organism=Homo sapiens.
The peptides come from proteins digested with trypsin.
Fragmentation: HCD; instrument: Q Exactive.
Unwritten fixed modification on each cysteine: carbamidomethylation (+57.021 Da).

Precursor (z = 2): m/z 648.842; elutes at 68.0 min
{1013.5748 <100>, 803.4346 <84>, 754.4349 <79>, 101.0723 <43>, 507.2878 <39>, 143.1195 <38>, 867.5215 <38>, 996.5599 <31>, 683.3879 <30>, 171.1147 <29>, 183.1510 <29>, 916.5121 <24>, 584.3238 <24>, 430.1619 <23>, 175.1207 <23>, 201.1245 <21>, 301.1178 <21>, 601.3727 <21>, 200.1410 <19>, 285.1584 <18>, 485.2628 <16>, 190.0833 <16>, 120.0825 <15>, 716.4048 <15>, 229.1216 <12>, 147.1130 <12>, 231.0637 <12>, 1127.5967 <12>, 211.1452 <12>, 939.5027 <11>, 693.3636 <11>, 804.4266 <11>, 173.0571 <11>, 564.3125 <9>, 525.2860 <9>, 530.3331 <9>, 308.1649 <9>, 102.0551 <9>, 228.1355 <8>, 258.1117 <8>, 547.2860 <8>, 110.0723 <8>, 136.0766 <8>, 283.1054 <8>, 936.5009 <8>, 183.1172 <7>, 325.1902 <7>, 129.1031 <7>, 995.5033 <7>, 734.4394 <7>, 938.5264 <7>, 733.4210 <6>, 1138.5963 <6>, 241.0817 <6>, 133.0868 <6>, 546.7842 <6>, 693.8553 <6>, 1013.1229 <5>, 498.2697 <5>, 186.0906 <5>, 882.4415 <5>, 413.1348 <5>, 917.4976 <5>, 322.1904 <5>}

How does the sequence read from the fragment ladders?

Precursor m/z 648.842, charge 2+, neutral mass 1295.669 Da.

Reading from the C-terminal end, the y series starts at water plus a proton (19.018):
y1 175.1207: +156.1029 = R
y2 322.1904: +147.0697 = F
y4 584.3238: +262.1334 = perhaps V + Y (order unknown)
y5 683.3879: +99.0641 = V
y6 754.4349: +71.0470 = A
y7 867.5215: +113.0866 = L/I
y8 996.5599: +129.0384 = E
Gap between the last y ion and the whole peptide (MH+): 300.12 = perhaps H + Y, or N + W (order unknown)

b series, N-terminal residue first, counted from a proton (1.007):
b2 173.0571: +172.0498 = perhaps D + G (order unknown)
b3 301.1178: +128.0607 = Q
b4 430.1619: +129.0441 = E

Combined: {172.0498}QELAV{262.1334}FR. These steps give only the mass of each gap. Mass does not tell L from I, so L stands for either.

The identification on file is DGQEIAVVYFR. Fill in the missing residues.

DG accounts for the 172.0498 gap (calc. 172.048).
VY accounts for the 262.1334 gap (calc. 262.132).
Peptide mass: 1295.651 Da (calculated).

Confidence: 99%
What each peak is: y6 = 754.43 | imm. Q = 101.07 | y7 = 867.52 | y8 = 996.56 | y5 = 683.39 | y4 = 584.32 | b4 = 430.16 | y1 = 175.12 | b3 = 301.12 | imm. F = 120.08 | b2 = 173.06 | imm. E = 102.06 | imm. Y = 136.08 | b3-H2O = 283.11 | b4-NH3 = 413.13 | y2 = 322.19